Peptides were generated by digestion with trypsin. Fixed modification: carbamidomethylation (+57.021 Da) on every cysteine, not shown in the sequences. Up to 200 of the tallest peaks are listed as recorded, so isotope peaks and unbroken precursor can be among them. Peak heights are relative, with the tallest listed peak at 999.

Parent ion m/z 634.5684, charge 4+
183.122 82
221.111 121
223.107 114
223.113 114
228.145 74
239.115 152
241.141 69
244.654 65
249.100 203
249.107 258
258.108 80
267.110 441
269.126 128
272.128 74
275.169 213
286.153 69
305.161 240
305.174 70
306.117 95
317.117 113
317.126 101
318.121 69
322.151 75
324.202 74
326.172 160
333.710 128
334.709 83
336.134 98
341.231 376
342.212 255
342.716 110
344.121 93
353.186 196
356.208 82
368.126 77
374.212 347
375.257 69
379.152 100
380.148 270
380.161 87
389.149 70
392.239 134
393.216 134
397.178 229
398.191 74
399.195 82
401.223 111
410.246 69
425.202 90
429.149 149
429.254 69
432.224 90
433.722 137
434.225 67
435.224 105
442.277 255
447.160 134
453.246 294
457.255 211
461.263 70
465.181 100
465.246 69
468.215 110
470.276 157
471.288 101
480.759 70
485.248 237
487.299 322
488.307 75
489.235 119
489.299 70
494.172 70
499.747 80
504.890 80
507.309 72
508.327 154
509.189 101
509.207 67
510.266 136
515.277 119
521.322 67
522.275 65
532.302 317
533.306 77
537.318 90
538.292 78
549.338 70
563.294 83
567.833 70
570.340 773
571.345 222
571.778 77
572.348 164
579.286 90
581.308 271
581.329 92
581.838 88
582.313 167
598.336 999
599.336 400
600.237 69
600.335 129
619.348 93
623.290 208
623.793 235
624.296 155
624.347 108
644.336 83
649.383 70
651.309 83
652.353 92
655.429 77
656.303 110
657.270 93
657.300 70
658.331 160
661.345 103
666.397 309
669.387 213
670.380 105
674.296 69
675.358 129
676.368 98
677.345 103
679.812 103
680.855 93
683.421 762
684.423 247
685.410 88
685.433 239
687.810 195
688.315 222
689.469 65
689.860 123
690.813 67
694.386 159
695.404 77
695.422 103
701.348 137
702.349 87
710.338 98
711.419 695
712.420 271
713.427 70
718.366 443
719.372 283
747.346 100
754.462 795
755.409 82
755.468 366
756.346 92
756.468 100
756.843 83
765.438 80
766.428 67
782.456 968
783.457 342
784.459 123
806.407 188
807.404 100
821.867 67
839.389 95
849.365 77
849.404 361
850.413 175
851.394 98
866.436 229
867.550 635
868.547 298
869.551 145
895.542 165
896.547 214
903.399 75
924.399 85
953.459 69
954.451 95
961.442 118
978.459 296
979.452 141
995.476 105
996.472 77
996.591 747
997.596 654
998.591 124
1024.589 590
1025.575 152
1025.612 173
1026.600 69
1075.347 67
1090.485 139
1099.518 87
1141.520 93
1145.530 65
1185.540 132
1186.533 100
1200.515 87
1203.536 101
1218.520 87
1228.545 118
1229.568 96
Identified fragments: 549.34 y4, 275.17 y4++, 866.44 y7 +MGE, 433.72 y7++, 995.48 y8 +E, 623.29 y10++ +SY, 687.81 y11++ +E, 756.35 y12++ +H, 341.23 b3 +LAR, 470.28 b4 +E, 598.34 b5 +Q, 711.42 b6 +L, 356.21 b6++, 782.46 b7 +A, 895.54 b8 +L, 1024.59 b9 +E, 581.33 b10++ +H, 305.16 y2-NH3, 461.26 y3-NH3, 532.30 y4-NH3, 661.35 y5-NH3, 718.37 y6-NH3, 849.40 y7-NH3, 425.20 y7-NH3++, 978.46 y8-NH3, 489.24 y8-H2O++, 1141.52 y9-NH3, 1228.55 y10-NH3, 747.35 y12-H2O++, 324.20 b3-NH3, 453.25 b4-NH3, 581.31 b5-NH3, 694.39 b6-NH3, 765.44 b7-NH3, 680.86 b12-NH3++, 442.28 a4, 570.34 a5, 683.42 a6, 754.46 a7, 867.55 a8, 996.59 a9, 258.11 internal GEA, 380.15 internal ESY, 389.15 internal MGEA, 447.16 internal EMGE, 485.25 internal AREQ, 509.19 internal ESYE, 434.23 y7++ iso1, 533.31 y4-NH3 iso1, 571.35 a5 iso1, 572.35 a5 iso2, 582.31 b5-NH3 iso1, 599.34 b5 iso1, 600.34 b5 iso2, 623.79 y10++ iso1, 624.30 y10++ iso2, 684.42 a6 iso1, 688.32 y11++ iso1, 712.42 b6 iso1, 713.43 b6 iso2, 719.37 y6-NH3 iso1, 755.47 a7 iso1, 756.47 a7 iso2, 756.84 y12++ iso1, 783.46 b7 iso1, 784.46 b7 iso2, 850.41 y7-NH3 iso1, 868.55 a8 iso1, 869.55 a8 iso2, 996.47 y8 iso1, 997.60 a9 iso1, 998.59 a9 iso2
Ranked matches:
1. LAREQLALEHESYEMGEARFR (confidence 0.99)
Molecular formula: C109H171N33O35S; Calculated mass: 2534.2336 Da; Precursor mass error: +4.3 ppm; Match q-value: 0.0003; Neutral mass: 2534.244 Da; Stretches of unproven order: L1-R3, S12-Y13, M15-E17, A18-R21